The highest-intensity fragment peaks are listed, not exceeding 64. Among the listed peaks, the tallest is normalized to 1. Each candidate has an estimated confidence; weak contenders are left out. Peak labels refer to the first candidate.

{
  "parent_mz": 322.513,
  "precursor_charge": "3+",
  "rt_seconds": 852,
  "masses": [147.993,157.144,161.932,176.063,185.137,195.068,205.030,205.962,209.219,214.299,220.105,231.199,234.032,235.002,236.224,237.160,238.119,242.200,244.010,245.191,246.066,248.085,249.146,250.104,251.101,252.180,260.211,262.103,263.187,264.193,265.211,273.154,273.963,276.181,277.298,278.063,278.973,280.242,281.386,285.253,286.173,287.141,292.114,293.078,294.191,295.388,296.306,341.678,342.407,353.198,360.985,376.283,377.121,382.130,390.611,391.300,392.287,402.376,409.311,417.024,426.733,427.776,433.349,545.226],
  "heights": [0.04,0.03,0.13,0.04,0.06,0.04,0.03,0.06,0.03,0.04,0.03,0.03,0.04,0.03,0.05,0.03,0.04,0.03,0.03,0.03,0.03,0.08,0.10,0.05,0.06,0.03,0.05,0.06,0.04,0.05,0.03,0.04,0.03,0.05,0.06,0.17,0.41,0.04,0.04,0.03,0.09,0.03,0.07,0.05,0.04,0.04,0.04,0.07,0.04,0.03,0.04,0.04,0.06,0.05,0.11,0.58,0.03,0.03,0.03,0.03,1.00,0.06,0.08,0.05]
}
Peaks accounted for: none
Putative peptide: none found
Precursor neutral mass: 964.517 Da

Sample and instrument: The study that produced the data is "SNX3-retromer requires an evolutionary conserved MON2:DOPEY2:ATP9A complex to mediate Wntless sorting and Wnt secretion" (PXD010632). The sample was sourced from Homo sapiens. The proteins underwent trypsin digestion. Setup: LTQ Orbitrap Velos, CID.